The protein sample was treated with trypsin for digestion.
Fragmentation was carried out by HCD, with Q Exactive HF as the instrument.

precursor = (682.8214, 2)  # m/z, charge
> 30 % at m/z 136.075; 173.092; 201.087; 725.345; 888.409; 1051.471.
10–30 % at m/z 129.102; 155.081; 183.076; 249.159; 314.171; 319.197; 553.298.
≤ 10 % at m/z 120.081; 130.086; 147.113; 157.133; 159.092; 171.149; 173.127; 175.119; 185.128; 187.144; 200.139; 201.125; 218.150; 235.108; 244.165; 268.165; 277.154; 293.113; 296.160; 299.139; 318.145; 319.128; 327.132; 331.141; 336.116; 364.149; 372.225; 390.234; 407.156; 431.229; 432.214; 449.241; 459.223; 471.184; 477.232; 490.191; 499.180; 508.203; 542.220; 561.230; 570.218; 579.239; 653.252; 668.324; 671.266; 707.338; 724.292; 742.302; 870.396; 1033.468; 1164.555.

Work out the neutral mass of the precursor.
M = (m/z − 1.00728) × 2 = 1363.628 Da.

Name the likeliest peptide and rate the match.
EALYYGDYATAK
Probability: 99%

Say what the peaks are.
129.102: y1-H2O; 130.086: y1-NH3; 136.075: immonium Y; 147.113: y1; 157.133: internal-AL-CO; 173.092: a2; 183.076: b2-H2O; 185.128: internal-AL; 200.139: y2-H2O; 201.087: b2; 201.125: y2-NH3; 218.150: y2; 235.108: internal-YA; 249.159: internal-LY-CO; 277.154: internal-LY; 296.160: b3-H2O; 299.139: internal-YY-CO; 314.171: b3; 319.197: y3; 327.132: internal-YY; 336.116: internal-YGD; 372.225: y4-H2O; 390.234: y4; 407.156: internal-GDYA; 449.241: a4; 459.223: b4-H2O; 477.232: b4; 499.180: internal-YYGD; 553.298: y5; 668.324: y6; 707.338: y7-H2O; 725.345: y7; 870.396: y8-H2O; 888.409: y8; 1033.468: y9-H2O; 1051.471: y9; 1164.555: y10

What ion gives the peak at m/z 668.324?
Assignment for m/z 668.324: y6, i.e. the last 6 residues (DYATAK), charge 1+.

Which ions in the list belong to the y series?
y1, y2, y3, y4, y5, y6, y7, y8, y9 and y10.

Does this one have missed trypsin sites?
Zero.

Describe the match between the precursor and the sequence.
The deviation from the calculated m/z of 682.8221 is -1.0 ppm.